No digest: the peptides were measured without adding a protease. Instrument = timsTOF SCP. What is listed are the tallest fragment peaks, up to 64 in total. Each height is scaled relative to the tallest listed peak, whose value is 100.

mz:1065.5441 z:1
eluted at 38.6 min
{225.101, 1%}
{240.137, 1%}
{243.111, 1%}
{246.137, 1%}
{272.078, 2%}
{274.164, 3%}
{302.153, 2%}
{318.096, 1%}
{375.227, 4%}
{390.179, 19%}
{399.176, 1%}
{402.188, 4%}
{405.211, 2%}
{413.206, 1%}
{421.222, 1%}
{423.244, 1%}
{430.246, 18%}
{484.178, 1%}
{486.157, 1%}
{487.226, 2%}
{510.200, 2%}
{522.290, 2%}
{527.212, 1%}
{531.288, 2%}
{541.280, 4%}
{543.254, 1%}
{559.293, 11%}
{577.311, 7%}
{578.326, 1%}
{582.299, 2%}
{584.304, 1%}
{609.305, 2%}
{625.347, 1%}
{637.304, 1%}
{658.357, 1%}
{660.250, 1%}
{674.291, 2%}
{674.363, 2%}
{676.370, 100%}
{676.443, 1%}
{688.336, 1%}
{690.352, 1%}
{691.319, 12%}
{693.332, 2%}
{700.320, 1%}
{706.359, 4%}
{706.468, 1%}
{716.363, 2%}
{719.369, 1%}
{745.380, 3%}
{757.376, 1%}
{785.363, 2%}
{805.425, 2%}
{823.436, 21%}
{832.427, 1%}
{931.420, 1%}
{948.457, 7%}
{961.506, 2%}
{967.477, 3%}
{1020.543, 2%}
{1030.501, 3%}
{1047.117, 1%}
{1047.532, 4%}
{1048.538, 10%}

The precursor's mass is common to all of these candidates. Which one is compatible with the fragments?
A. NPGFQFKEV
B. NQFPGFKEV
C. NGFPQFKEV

Answer: B
Totals of matched b and y ions: 4 for A, 9 for B and 4 for C.

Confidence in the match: 0.99
Interpreted peaks:
243.111  b2
302.153  internal FPG
375.227  y3
390.179  b3
405.211  internal FKE
430.246  internal PGFK
487.226  b4
522.290  y4
527.212  b5-NH3
559.293  internal PGFKE
658.357  y6-H2O
674.291  b6-NH3
676.370  y6
691.319  b6
805.425  y7-H2O
823.436  y7
931.420  b8-NH3
948.457  b8
1047.532  prec-H2O